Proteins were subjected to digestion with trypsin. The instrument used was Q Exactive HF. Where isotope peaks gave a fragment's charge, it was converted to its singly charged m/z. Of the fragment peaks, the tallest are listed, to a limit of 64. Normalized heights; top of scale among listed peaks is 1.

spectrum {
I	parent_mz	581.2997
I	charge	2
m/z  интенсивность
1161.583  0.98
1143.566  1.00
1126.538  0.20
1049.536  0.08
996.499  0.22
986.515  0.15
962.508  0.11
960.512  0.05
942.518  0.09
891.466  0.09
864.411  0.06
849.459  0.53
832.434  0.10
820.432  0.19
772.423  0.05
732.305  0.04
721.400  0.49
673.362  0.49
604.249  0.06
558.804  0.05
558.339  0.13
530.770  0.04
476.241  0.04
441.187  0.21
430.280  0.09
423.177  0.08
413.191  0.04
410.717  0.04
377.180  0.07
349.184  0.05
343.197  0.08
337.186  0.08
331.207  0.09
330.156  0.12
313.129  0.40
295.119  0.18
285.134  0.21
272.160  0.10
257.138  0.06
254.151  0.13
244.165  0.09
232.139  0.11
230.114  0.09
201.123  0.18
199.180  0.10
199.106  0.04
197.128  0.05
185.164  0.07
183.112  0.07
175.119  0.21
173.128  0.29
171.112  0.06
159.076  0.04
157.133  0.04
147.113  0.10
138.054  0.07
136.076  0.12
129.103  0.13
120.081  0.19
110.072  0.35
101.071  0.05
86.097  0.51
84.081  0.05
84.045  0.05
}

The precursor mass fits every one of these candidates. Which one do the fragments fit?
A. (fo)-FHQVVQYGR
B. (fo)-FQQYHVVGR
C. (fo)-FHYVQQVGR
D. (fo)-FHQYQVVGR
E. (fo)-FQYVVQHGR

Candidate D, (fo)-FHQYQVVGR.

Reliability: 85%
Fragment ions: immonium Q-NH3 at 84.05, immonium Q at 101.07, immonium H at 110.07, immonium F at 120.08, immonium Y at 136.08, y1 at 175.12, y2 at 232.14, a2 at 285.13, b2-H2O at 295.12, b2 at 313.13, y3 at 331.21, a3 at 413.19, b3-H2O at 423.18, y4 at 430.28, b3 at 441.19, y5 at 558.34, b4 at 604.25, y6 at 721.40, b5 at 732.31, y7-NH3 at 832.43, y7 at 849.46, y8 at 986.52, parent at 1161.58